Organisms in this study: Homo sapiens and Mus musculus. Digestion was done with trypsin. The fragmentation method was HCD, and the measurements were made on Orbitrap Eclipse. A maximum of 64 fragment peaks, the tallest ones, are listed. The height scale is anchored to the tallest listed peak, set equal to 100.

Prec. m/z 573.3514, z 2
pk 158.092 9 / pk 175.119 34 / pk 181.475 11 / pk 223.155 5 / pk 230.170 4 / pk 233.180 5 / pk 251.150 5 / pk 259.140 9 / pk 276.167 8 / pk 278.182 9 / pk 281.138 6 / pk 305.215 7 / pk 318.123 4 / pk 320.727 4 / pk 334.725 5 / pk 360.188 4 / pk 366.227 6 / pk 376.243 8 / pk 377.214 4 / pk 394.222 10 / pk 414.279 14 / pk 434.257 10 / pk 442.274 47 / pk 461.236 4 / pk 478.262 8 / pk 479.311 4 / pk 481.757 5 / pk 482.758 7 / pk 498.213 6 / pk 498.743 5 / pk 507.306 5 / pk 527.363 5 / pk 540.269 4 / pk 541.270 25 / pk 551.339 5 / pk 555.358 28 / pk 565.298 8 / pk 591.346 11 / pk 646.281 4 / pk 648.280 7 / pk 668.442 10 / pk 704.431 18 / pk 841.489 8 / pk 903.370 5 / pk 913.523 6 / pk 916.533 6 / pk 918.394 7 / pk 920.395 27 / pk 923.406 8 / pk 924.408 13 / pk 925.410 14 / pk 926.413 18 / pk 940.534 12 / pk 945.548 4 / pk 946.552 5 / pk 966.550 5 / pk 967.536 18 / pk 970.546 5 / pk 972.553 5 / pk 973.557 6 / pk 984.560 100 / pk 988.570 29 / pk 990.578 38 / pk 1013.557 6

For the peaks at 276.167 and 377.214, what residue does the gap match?
Delta = 101.047; match: threonine (T) (residue mass 101.048).

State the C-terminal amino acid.
The residue is arginine (R).

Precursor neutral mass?
1144.688 Da, which is the difference m/z − 1.00728 multiplied by 2.

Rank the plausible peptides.
(tmtpro)-HIITTTR
Confidence: near certain, 99%

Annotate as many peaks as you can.
175.119 [y1] | 276.167 [y2] | 377.214 [y3] | 478.262 [y4] | 591.346 [y5] | 704.431 [y6] | 442.274 [b1] | 555.358 [b2] | 668.442 [b3] | 158.092 [y1-17] | 259.140 [y2-17] | 360.188 [y3-17] | 461.236 [y4-17] | 376.243 [b4-18^2+] | 414.279 [a1] | 527.363 [a2] | 305.215 [tag ion]

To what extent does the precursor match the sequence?
The calculated m/z equals 573.3517; accordingly, the error equals -0.6 ppm.